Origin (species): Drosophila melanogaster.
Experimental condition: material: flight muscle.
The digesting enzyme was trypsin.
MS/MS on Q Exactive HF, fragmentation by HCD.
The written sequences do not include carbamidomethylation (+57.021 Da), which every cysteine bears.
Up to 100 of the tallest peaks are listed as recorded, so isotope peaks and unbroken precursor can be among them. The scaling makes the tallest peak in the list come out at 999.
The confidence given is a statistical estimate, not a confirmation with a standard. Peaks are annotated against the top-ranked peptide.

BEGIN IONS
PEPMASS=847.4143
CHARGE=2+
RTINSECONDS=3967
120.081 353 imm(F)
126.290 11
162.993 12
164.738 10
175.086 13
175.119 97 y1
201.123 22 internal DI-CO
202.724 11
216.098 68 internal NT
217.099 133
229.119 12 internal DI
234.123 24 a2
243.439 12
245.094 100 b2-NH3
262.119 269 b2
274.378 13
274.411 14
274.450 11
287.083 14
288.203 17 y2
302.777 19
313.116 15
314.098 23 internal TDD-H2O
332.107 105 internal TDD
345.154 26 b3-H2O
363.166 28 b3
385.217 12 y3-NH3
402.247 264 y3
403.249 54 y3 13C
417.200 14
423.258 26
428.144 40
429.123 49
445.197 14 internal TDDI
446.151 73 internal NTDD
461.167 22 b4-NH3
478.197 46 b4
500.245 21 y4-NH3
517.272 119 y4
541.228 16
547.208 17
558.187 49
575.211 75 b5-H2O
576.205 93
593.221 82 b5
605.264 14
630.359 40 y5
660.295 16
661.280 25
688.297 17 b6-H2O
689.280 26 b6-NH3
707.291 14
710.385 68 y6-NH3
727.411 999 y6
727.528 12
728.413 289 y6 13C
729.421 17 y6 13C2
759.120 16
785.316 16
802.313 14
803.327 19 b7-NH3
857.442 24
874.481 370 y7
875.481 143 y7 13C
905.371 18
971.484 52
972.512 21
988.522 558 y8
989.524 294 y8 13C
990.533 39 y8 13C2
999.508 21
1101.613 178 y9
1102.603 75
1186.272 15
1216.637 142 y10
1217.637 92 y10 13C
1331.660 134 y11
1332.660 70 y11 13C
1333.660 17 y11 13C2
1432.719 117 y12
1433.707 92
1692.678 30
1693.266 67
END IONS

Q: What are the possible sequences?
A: FNTDDINFPIDNLR
Match confidence: 99%

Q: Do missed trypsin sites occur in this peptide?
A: None.

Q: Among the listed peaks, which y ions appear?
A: y1, y2, y3, y4, y5, y6, y7, y8, y9, y10, y11 and y12.